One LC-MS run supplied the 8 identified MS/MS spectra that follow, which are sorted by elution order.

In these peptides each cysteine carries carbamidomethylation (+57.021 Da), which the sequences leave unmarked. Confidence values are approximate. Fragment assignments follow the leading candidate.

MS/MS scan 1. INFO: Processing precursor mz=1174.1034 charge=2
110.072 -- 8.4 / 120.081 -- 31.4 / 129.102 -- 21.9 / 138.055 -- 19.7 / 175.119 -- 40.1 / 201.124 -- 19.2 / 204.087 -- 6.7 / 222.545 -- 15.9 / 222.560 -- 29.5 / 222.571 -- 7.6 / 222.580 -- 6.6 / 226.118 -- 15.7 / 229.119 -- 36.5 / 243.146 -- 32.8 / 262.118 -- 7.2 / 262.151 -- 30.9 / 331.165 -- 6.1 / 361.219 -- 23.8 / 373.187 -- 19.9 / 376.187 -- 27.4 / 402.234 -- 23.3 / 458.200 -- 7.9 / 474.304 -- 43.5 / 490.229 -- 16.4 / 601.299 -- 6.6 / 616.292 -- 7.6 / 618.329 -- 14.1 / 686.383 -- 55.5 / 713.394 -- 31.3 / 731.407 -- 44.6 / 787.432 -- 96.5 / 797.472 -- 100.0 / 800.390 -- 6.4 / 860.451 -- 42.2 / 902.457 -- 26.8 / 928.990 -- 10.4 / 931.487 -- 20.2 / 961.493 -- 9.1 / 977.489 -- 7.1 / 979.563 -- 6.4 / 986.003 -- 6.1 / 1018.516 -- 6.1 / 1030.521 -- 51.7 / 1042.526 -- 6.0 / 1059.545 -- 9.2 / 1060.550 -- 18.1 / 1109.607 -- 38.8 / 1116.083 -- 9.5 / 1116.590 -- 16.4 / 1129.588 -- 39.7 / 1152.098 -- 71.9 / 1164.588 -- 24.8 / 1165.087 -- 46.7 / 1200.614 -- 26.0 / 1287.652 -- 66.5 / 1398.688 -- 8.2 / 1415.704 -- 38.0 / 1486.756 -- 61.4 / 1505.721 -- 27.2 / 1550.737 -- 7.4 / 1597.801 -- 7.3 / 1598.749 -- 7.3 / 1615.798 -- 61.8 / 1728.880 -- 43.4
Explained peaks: 787.432 (y7), 1287.652 (y12), 1615.798 (y15), 1486.756 (y14), 686.383 (y6), 1030.521 (y9), 1165.087 (precursor-17^2), 731.407 (b6), 474.304 (y4), 1728.880 (y16), 860.451 (b7), 175.119 (y1), 1129.588 (y10), 1415.704 (y13), 229.119 (b2), 243.146 (internal NK), 120.081 (imm(F)), 713.394 (b6-18), 262.151 (y2), 376.187 (b3), 902.457 (y8), 1200.614 (y11), 1164.588 (precursor-18^2), 361.219 (y3), 931.487 (b8), 201.124 (a2), 1060.550 (b9 isotope), 1116.590 (y20^2 isotope), 490.229 (b4), 618.329 (b5), 928.990 (y17^2), 1116.083 (y20^2), 1059.545 (b9), 1398.688 (y13-17), 1598.749 (y15-17), 262.118 (internal FN), 977.489 (y18-17^2), 601.299 (b5-17), 986.003 (y18^2), 1042.526 (b9-17)
First choice: DLFNKLEAQSAVQDTPDIVSR isolated at M+1 - 90%
PTMs: none; Formula: C101H164N28O36; Species: Homo sapiens

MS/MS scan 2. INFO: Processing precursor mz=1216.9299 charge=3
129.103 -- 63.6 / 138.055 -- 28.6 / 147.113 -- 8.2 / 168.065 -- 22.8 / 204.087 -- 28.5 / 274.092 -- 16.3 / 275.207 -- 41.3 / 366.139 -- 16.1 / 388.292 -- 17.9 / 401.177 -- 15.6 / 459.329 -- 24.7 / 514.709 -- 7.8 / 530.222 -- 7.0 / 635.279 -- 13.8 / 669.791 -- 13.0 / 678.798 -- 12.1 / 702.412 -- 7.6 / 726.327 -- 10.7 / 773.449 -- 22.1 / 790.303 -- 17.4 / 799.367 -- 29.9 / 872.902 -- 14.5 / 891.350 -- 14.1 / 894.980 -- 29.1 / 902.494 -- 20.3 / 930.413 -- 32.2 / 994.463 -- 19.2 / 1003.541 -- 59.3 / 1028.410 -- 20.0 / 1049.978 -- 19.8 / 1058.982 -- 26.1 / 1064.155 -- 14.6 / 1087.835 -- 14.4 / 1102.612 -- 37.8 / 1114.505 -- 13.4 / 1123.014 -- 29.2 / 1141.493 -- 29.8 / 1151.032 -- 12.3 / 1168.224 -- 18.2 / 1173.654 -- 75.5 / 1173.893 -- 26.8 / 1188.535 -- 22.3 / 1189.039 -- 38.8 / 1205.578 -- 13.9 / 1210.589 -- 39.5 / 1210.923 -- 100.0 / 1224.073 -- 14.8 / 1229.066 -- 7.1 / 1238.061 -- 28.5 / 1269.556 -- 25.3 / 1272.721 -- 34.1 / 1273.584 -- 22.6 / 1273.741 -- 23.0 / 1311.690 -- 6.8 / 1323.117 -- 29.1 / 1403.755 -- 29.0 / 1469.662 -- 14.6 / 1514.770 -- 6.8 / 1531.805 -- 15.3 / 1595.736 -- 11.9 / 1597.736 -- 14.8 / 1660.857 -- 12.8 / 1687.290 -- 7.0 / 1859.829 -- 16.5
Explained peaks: 1210.923 (precursor-17^3), 1173.654 (y11), 129.103 (y1-18), 1003.541 (y9), 275.207 (y2), 1210.589 (precursor-18^3), 1189.039 (b19^2 isotope), 1102.612 (y10), 1272.721 (y12), 930.413 (b15^2), 799.367 (b13^2), 1141.493 (b9), 1123.014 (b18^2), 1323.117 (b22^2), 894.980 (y16^2), 1403.755 (y13), 1238.061 (b20^2), 1058.982 (b17^2), 1269.556 (b10), 459.329 (y4), 1273.584 (b21^2), 1188.535 (b19^2), 773.449 (y7), 902.494 (y8), 1028.410 (b8), 1049.978 (b17-18^2), 994.463 (b16^2), 388.292 (y3), 790.303 (b6), 1859.829 (b15), 401.177 (b3), 1531.805 (y14), 1597.736 (b13), 1469.662 (b12), 872.902 (b14^2), 891.350 (b7), 635.279 (b10^2), 1114.505 (b18-17^2), 669.791 (b11-18^2), 1660.857 (y15), 678.798 (b11^2), 726.327 (b12-18^2), 147.113 (y1), 514.709 (b8^2), 702.412 (y6), 1229.066 (b20-18^2), 530.222 (b4), 1687.290 (b29^2)
First choice: ERDEMETHLQSLQFDKEQMVAVTEANEALKK isolated at M+1 - 90%
PTMs: none; Formula: C154H251N43O55S2; Species: Homo sapiens

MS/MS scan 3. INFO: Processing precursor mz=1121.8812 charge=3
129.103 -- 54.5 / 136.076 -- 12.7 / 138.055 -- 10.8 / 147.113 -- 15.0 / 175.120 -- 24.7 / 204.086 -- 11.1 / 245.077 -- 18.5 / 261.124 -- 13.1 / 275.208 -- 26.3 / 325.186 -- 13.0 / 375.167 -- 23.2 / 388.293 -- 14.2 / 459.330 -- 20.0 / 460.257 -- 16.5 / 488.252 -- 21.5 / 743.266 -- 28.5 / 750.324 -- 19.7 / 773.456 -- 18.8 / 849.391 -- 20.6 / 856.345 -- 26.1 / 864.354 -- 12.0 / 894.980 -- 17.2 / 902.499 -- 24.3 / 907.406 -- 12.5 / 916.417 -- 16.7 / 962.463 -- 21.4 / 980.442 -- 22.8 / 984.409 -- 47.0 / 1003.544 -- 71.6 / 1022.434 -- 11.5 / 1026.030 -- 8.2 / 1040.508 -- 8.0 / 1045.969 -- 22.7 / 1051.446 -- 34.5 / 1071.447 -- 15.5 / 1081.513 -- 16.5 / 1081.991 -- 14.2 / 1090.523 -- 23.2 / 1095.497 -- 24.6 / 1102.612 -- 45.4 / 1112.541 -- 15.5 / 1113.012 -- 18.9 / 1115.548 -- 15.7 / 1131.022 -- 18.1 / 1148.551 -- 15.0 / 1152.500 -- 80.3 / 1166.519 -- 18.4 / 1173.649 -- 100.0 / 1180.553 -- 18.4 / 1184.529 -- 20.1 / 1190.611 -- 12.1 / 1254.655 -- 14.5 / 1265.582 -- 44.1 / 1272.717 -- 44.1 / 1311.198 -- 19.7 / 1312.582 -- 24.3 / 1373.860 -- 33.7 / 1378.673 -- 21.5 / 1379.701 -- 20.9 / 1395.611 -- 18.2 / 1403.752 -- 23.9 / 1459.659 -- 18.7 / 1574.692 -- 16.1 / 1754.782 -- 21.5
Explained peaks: 1173.649 (y11), 1003.544 (y9), 129.103 (y1-18), 984.409 (b8), 1102.612 (y10), 1272.717 (y12), 743.266 (b6), 275.208 (y2), 856.345 (b7), 1095.497 (b18^2), 902.499 (y8), 1312.582 (b11), 1403.752 (y13), 980.442 (b16^2), 1045.969 (b17^2), 1184.529 (b10), 459.330 (y4), 773.456 (y7), 1459.659 (b12), 245.077 (b2), 1180.553 (b20^2), 1166.519 (b10-18), 1131.022 (b19^2), 894.980 (y16^2), 916.417 (b15^2), 1574.692 (b13), 1115.548 (precursor-18^3), 1071.447 (b9), 147.113 (y1), 388.293 (y3), 907.406 (b15-18^2), 1026.030 (y18^2)
First choice: DEMETHLQSLQFDKEQMVAVTEANEALKK isolated at M+1 - 90%
PTMs: none; Formula: C143H232N38O51S2; Species: Homo sapiens

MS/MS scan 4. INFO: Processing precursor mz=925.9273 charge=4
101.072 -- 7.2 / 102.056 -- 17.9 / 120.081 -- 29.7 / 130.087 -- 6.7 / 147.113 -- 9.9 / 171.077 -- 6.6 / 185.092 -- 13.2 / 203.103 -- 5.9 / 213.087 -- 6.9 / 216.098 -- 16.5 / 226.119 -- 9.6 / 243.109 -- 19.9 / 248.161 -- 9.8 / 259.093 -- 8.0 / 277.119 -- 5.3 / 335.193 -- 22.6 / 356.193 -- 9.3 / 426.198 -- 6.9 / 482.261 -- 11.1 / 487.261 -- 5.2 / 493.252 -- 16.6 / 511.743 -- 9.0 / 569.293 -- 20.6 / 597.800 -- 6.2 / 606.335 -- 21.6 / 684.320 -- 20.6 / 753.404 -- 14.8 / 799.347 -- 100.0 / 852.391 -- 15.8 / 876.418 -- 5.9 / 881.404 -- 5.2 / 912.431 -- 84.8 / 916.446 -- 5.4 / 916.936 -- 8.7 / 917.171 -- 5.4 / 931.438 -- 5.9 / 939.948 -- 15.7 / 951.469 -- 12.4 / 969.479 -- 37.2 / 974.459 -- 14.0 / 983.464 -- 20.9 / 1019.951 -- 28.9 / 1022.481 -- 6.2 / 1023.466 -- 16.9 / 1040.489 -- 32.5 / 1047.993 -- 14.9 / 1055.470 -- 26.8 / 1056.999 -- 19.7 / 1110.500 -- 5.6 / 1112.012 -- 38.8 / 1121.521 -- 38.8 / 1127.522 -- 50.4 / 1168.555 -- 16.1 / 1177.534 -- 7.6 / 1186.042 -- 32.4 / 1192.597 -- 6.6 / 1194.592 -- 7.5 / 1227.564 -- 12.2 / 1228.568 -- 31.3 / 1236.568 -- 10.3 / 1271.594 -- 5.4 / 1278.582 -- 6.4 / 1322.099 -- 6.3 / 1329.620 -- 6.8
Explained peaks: 799.347 (y7), 912.431 (y8), 1127.522 (y10), 1121.521 (b19^2), 969.479 (b8), 1040.489 (y9), 1186.042 (b20^2), 1228.568 (y11), 120.081 (imm(F)), 335.193 (y3), 606.335 (b5), 983.464 (b17^2), 684.320 (y6), 569.293 (y5), 243.109 (b2), 1056.999 (b18^2), 102.056 (imm(E)), 1023.466 (y9-17), 493.252 (b4), 216.098 (internal SQ), 939.948 (b16^2), 1047.993 (b18-18^2), 753.404 (b6), 974.459 (b17-18^2), 185.092 (internal TT-18), 951.469 (b8-18), 1227.564 (b21-18^2), 482.261 (y4), 1236.568 (b21^2), 147.113 (y1), 248.161 (y2), 226.119 (internal PQ), 356.193 (b3), 511.743 (y9-18^2), 259.093 (internal EE), 1177.534 (b20-17^2), 1194.592 (b10), 101.072 (imm(Q)), 1329.620 (y12), 130.087 (y1-17), 1278.582 (b22-17^2), 1322.099 (b23-17^2), 597.800 (b10^2), 1022.481 (y9-18), 203.103 (internal TT), 931.438 (b16-17^2), 1110.500 (y10-17), 277.119 (internal FE)
First choice: NQIHLFSEPQFQGHSQSFEETTSQIDDSFSTK isolated at M+1 - 90%
PTMs: none; Formula: C161H235N43O58; Species: Homo sapiens

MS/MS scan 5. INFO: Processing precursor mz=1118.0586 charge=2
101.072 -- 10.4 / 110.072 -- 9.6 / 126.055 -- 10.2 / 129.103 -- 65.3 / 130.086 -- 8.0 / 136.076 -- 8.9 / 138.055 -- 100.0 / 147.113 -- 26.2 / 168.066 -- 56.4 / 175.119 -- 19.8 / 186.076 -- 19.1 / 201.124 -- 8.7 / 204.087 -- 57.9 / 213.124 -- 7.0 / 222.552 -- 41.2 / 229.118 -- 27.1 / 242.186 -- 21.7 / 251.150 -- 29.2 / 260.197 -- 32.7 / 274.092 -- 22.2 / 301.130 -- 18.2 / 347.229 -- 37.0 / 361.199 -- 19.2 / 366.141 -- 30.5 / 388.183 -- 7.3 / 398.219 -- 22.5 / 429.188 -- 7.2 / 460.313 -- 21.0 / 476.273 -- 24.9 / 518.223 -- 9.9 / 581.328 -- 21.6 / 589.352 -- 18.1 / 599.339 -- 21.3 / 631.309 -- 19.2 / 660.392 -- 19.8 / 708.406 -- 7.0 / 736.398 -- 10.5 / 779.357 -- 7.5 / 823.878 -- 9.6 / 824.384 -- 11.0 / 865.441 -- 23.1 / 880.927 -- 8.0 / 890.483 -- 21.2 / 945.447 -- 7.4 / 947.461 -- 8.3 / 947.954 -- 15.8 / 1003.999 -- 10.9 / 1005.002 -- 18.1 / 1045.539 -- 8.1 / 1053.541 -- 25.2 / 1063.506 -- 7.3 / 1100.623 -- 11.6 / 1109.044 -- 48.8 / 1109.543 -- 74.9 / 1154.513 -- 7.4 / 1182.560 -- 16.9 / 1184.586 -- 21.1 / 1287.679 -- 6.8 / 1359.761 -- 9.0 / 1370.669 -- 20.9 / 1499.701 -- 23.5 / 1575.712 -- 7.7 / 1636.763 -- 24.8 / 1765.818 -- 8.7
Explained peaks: 1109.543 (precursor-17^2), 129.103 (y1-18), 1109.044 (precursor-18^2), 347.229 (y3), 260.197 (y2), 229.118 (b2), 147.113 (y1), 1053.541 (y9), 476.273 (y4), 1636.763 (y13), 1499.701 (y12), 865.441 (b7), 242.186 (y2-18), 581.328 (b5-18), 599.339 (b5), 890.483 (y8), 1184.586 (y10), 1370.669 (y11), 660.392 (y6), 589.352 (y5), 1182.560 (b9), 824.384 (b13^2 isotope), 1003.999 (y16^2), 736.398 (b6), 110.072 (imm(H)), 823.878 (b13^2), 136.076 (imm(Y)), 1765.818 (y14), 201.124 (a2), 947.461 (y15^2), 130.086 (y1-17), 1575.712 (b12), 779.357 (b12-18^2), 708.406 (a6)
First choice: EVLKEHEWMYTEALESLK - 99%
PTMs: none; Formula: C101H155N23O32S; Error: +4.3 ppm; Species: Homo sapiens

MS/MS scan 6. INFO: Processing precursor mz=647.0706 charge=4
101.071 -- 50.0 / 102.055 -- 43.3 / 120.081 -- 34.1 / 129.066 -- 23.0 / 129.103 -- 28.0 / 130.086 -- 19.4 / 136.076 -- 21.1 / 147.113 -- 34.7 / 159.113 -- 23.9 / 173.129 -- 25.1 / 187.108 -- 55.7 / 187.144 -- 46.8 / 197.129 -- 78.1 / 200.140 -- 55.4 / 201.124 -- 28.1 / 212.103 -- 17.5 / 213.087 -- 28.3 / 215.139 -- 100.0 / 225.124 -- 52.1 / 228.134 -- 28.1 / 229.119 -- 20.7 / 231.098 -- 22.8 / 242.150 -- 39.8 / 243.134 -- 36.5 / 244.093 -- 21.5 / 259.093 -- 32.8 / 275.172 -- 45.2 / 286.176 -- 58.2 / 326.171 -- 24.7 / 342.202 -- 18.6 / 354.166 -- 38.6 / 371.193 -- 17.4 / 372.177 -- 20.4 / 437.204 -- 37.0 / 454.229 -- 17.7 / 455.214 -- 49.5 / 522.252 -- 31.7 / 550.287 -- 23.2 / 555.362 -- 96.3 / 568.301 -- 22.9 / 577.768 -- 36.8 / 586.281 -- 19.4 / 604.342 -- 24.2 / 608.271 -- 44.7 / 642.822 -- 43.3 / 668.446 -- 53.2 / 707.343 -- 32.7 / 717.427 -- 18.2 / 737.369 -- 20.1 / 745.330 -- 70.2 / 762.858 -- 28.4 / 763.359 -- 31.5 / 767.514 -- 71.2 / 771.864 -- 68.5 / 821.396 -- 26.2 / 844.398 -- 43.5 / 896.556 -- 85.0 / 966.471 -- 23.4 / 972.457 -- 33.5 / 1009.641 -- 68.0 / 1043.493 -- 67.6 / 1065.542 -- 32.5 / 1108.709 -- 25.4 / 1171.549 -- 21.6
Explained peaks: 215.139 (a2), 745.330 (y7), 771.864 (y14^2), 1043.493 (y10), 200.140 (y2-18), 225.124 (b2-18), 101.071 (imm(Q)), 455.214 (b4-18), 275.172 (y3), 608.271 (y6), 844.398 (y8), 102.055 (a1), 642.822 (y12^2), 242.150 (internal LQ), 354.166 (b3-18), 577.768 (y11-17^2), 243.134 (b2), 147.113 (y1), 972.457 (y9), 259.093 (internal EE), 707.343 (y13^2), 522.252 (y10^2), 763.359 (y14-17^2), 762.858 (y14-18^2), 213.087 (internal ET-18), 201.124 (y2-17), 228.134 (internal QV), 129.103 (y1-18), 821.396 (y15^2), 129.066 (internal GA), 568.301 (b5-18), 231.098 (internal ET), 1171.549 (y11), 244.093 (internal DGA), 229.119 (internal VE), 372.177 (b3), 130.086 (y1-17), 586.281 (y11^2), 371.193 (internal ELQ)
First choice: ELETLQQTVEELQAQVHSMDGAK isolated at M+1 - 90%
PTMs: none; Formula: C108H178N30O41S; Species: Homo sapiens

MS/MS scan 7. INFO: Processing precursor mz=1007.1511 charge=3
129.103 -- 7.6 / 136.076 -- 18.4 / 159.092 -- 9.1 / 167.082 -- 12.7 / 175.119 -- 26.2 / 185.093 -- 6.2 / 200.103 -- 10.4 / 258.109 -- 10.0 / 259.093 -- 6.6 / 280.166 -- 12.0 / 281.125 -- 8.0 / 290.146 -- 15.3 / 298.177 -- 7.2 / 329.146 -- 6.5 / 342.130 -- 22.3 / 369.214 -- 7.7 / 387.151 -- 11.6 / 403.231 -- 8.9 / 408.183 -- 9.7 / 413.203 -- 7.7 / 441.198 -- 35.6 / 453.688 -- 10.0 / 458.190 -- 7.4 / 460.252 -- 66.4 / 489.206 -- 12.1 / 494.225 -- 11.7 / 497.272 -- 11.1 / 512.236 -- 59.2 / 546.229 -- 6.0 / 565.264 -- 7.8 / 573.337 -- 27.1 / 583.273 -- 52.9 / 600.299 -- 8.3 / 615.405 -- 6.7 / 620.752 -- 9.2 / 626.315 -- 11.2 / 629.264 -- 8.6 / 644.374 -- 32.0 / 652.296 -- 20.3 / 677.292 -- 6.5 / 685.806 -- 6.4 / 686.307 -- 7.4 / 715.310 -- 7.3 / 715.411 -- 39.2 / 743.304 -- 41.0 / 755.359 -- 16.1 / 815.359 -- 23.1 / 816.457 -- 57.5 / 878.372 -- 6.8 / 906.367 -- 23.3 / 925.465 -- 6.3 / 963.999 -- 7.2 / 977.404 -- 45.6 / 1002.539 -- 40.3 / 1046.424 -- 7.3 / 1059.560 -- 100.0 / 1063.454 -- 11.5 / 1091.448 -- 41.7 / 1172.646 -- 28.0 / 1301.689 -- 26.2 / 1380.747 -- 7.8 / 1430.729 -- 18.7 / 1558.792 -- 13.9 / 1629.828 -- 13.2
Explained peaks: 1059.560 (y10), 460.252 (y4), 816.457 (y8), 1002.539 (y9), 715.411 (y7), 644.374 (y6), 1172.646 (y11), 573.337 (y5), 175.119 (y1), 1301.689 (y12), 1430.729 (y13), 136.076 (imm(Y)), 290.146 (y2), 1558.792 (y14), 1629.828 (y15), 167.082 (internal PS-18), 280.166 (internal PSL-18), 387.151 (internal QEE), 626.315 (internal PSLAQE), 497.272 (internal PSLAQ), 200.103 (internal AQ), 258.109 (internal QE), 159.092 (imm(W)), 403.231 (y3), 369.214 (internal PSLA), 458.190 (internal AQEE), 298.177 (internal PSL), 963.999 (y18^2), 259.093 (internal EE), 329.146 (internal AQE), 185.093 (internal PS)
First choice: (ac)-EGDVAACYANPSLAQEELGWTAALGLDR - 90%
PTMs: acetylation on the N-terminus; Formula: C130H199N35O46S; Error: +9.5 ppm; Species: Homo sapiens

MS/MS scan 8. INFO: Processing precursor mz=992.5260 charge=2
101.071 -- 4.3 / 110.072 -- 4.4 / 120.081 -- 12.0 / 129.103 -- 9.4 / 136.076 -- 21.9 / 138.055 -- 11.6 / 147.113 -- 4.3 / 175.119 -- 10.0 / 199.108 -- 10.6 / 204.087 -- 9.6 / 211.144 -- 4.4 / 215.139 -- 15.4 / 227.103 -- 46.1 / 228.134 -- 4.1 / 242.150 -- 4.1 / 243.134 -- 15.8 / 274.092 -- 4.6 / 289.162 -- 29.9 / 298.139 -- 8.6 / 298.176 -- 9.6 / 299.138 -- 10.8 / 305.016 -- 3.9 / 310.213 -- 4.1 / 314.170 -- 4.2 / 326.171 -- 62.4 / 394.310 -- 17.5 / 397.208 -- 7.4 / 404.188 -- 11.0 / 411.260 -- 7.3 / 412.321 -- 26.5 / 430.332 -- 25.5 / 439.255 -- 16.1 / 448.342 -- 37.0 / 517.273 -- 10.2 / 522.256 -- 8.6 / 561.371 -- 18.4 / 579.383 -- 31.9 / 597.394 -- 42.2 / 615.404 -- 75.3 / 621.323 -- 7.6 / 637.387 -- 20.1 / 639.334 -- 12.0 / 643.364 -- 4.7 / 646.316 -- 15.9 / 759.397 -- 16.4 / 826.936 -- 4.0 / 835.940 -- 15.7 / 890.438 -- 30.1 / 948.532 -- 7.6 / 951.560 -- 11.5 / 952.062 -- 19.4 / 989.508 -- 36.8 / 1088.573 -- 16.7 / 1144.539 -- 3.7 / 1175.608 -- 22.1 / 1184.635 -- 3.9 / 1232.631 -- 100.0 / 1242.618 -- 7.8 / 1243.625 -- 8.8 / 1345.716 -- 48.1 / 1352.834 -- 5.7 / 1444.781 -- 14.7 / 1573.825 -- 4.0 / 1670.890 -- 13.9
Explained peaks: 1232.631 (y11), 326.171 (internal PEV), 1345.716 (y12), 227.103 (internal PE), 989.508 (y8), 890.438 (y7), 289.162 (y2), 1175.608 (y10), 1088.573 (y9), 759.397 (y6), 439.255 (internal PEVI), 646.316 (y5), 243.134 (b2), 835.940 (y15^2), 215.139 (a2), 1444.781 (y13), 1670.890 (y15), 639.334 (b6), 404.188 (y3), 199.108 (internal PE-28), 517.273 (y4), 175.119 (y1), 298.139 (internal APE), 522.256 (b5-18), 621.323 (b6-18), 397.208 (internal APEV), 314.170 (b3), 1573.825 (y14), 826.936 (y15-18^2)
First choice: ELAPEVIGSVVMLEIDNR - 99%
PTMs: none; Formula: C86H146N22O29S; Error: +1.4 ppm; Species: Homo sapiens

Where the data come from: Sample source (organism): Homo sapiens. The sample: material: bladder tissue; method: LC-MS/MS, Q Exactive HF. Proteolytic enzyme: trypsin. Precursor fragmentation: HCD.